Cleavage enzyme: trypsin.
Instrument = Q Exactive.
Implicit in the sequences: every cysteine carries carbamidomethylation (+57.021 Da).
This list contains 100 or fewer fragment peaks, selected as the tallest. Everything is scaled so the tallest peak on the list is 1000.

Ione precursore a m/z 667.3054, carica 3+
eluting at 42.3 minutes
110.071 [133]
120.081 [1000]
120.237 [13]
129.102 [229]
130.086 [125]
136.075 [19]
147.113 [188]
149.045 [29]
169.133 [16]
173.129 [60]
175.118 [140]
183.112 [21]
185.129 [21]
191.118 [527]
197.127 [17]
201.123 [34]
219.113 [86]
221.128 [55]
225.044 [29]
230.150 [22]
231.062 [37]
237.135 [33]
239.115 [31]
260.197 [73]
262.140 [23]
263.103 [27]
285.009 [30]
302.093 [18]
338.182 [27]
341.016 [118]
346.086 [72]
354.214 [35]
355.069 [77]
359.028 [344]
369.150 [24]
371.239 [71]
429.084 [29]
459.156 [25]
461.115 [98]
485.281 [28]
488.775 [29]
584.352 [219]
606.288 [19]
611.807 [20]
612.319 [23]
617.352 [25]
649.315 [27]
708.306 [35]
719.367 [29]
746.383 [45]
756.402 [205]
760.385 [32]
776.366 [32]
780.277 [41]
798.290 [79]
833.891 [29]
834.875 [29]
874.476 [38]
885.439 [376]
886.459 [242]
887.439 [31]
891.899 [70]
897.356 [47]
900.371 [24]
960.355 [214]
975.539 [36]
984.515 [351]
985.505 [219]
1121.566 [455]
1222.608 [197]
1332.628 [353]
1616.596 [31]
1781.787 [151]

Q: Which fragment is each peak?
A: 110.07 -> immonium H, 120.08 -> immonium F, 169.13 -> internal-PV-CO, 173.13 -> internal-VT-CO, 175.12 -> y1+, 183.11 -> internal-VT-H2O, 191.12 -> a2+, 197.13 -> internal-PV, 201.12 -> internal-VT, 219.11 -> b2+, 231.06 -> internal-DD, 237.14 -> internal-HV, 239.12 -> internal-TH, 263.10 -> internal-FD, 338.18 -> internal-VTH, 346.09 -> internal-DDD, 354.21 -> y3-NH3+, 371.24 -> y3+, 461.12 -> internal-DDDD, 485.28 -> y4+, 584.35 -> y5+, 611.81 -> y11++, 756.40 -> y7+, 776.37 -> y14++, 833.89 -> y15++, 885.44 -> y8+, 984.52 -> y9+, 1121.57 -> y10+, 1222.61 -> y11+, 1781.79 -> y16+

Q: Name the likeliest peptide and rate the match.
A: AFDDDDVTHVEGDVNPVR (confidence 0.99)

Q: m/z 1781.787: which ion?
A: What appears at m/z 1781.787 is y16+, namely the last 16 residues (DDDDVTHVEGDVNPVR), charge 1+.

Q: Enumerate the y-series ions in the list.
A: y1, y3, y4, y5, y7, y8, y9, y10, y11, y14, y15 and y16.